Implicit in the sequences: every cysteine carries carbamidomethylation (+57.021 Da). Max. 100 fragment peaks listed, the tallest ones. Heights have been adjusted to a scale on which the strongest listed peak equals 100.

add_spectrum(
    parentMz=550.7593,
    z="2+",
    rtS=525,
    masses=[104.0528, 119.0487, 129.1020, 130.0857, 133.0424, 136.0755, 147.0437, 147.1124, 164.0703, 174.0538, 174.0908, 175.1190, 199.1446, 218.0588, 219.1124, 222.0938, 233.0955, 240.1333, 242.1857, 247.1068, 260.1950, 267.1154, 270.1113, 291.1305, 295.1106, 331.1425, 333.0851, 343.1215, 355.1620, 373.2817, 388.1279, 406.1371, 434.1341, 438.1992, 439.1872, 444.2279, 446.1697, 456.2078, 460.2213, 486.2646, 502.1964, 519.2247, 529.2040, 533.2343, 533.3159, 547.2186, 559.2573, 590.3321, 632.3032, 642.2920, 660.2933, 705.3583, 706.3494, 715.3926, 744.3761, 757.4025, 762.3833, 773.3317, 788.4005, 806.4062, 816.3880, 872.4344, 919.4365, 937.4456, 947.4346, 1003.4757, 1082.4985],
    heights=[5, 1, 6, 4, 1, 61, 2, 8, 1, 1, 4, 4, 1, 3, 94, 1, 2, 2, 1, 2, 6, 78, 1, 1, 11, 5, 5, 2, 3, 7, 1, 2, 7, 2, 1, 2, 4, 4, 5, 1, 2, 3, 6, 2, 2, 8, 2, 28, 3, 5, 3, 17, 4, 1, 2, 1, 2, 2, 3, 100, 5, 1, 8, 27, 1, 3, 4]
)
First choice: YMTDGCLLK 0.99
Bond coverage: 8 of 8 | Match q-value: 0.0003 | Neutral mass: 1099.504 Da
Interpreted peaks: imm. M 104.0528, y1-H2O 129.1020, y1-NH3 130.0857, imm. C(cam) 133.0424, imm. Y 136.0755, y1 147.1124, GC internal 218.0588, MT internal 233.0955, y2-H2O 242.1857, y2 260.1950, a2 267.1154, b2 295.1106, GCL internal 331.1425, DGC internal 333.0851, y3 373.2817, TDGC internal 434.1341, GCLL internal 444.2279, DGCL internal 446.1697, y8-H2O^2 460.2213, y4 533.3159, y5 590.3321, y6 705.3583, y7-H2O 788.4005, y7 806.4062, y8-H2O 919.4365, y8 937.4456

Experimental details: Digestion was done with trypsin. Spectra from Orbitrap Fusion Lumos.